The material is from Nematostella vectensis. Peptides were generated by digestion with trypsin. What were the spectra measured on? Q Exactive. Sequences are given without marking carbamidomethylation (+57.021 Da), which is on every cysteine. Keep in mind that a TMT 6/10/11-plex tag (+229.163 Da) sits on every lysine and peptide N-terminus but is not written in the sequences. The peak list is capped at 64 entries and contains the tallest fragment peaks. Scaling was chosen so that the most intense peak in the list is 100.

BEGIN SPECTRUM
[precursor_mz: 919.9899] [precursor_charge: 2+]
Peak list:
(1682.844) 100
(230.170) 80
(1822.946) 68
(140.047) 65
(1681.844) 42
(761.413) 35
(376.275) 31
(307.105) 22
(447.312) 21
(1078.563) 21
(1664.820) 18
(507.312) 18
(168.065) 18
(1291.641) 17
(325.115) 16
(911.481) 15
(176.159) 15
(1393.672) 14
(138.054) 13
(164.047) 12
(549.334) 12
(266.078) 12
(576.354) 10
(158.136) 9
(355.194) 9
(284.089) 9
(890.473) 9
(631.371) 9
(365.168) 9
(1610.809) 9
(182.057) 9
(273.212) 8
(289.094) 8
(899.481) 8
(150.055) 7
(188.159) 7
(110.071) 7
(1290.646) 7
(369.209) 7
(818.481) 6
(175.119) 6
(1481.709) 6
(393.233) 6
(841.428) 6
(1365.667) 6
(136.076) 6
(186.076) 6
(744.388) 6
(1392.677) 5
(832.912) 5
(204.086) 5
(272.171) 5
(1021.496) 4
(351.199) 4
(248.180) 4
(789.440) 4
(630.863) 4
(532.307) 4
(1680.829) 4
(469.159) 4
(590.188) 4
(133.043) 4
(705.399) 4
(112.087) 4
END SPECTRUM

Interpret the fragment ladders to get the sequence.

A neutral mass of 1837.965 Da follows from the precursor at m/z 919.9899 with charge 2+.

y series, C-terminal residue first, counted from water plus a proton (19.018):
y1 376.275: +357.257 = K(+229.16)
y2 447.312: +71.037 = A
y3 576.354: +129.042 = E
y4 705.399: +129.045 = E
y5 818.481: +113.082 = L/I
y7 1078.563: +260.082 = a gap that fits E + M (order open)
y9 1290.646: +212.083 = a gap that fits D + P (order open)
Going from the last y ion to the whole peptide (MH+): 548.33 = a gap that fits R + Y, after taking off the terminal +229.16 (order open)

b ladder from the N-terminus, baseline proton = 1.007:
b1 393.233: +392.226 = Y with the terminal +229.16
b2 549.334: +156.101 = R
b4 761.413: +212.079 = a gap that fits D + P (order open)
b6 1021.496: +260.083 = a gap that fits E + M (order open)
b? 1392.677: +371.181 = a gap, not read here
Delta mass, final b ion to full peptide (MH+ minus water): 428.28 = a gap that fits A + K(+229.16) (order open)

These steps get as far as YR[212.079 Da][260.083 Da]LEEAK, leaving the gaps open. Each L may be isoleucine.

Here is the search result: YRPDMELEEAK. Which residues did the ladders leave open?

- PD: calculated 212.080, observed 212.079
- ME: calculated 260.083, observed 260.083
The peptide's calculated mass is 1837.965 Da.

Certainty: 0.99
Identified fragments:
- 112.087: Imm-R-NH3
- 136.076: Imm-Y
- 230.170: tag ion
- 376.275: y1+
- 393.233: b1+
- 447.312: y2+
- 532.307: b2-NH3+
- 549.334: b2+
- 576.354: y3+
- 705.399: y4+
- 744.388: b4-NH3+
- 761.413: b4+
- 818.481: y5+
- 911.481: precursor-NH3++
- 1021.496: b6+
- 1078.563: y7+
- 1290.646: y9+
- 1392.677: b9+